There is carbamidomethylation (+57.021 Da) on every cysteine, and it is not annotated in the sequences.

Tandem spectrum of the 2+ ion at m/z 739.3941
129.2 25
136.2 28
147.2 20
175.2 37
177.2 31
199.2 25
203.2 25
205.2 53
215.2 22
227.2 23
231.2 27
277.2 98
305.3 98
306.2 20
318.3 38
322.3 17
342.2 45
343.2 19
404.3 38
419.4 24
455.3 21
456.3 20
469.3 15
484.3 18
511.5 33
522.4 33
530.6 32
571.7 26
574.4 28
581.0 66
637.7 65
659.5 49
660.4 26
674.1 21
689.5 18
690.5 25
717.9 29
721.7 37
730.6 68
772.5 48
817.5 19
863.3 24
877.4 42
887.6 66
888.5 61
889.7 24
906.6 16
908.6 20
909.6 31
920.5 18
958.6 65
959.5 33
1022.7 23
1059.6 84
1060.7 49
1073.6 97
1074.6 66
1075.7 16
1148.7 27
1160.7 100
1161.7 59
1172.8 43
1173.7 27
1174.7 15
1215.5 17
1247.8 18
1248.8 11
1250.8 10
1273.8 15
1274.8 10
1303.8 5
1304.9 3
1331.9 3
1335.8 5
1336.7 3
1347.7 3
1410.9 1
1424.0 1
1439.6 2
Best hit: GFLTTADIHSLFR
P(correct): 0.99
Other possibilities: none found
Mods: none; Molecular formula: C68H104N18O19; Mass error: +0.8 ppm; Share of listed intensity explained: 46%; Bond coverage: 10 of 12; Observed mass: 1476.774 Da
Ions assigned: 175.2 is y1, 177.2 is a2, 205.2 is b2, 305.3 is y2-NH3, 318.3 is b3, 322.3 is y2, 419.4 is b4, 522.4 is y4, 530.6 is y9^2, 581.0 is y10^2, 637.7 is y11^2, 659.5 is y5, 660.4 is y5 13C, 730.6 is precursor-H2O^2, 772.5 is y6, 887.6 is y7, 958.6 is y8, 959.5 is y8 13C, 1059.6 is y9, 1060.7 is y9 13C, 1160.7 is y10, 1161.7 is y10 13C, 1273.8 is y11, 1274.8 is y11 13C, 1303.8 is b12, 1304.9 is b12 13C

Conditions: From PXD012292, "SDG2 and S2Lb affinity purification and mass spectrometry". The sample is from Arabidopsis thaliana. The sample: material: seedlings; time: 10 days old. Proteins were digested with trypsin. Spectrometer: Orbitrap Fusion. The fragment scans are low resolution (about ±0.5 m/z).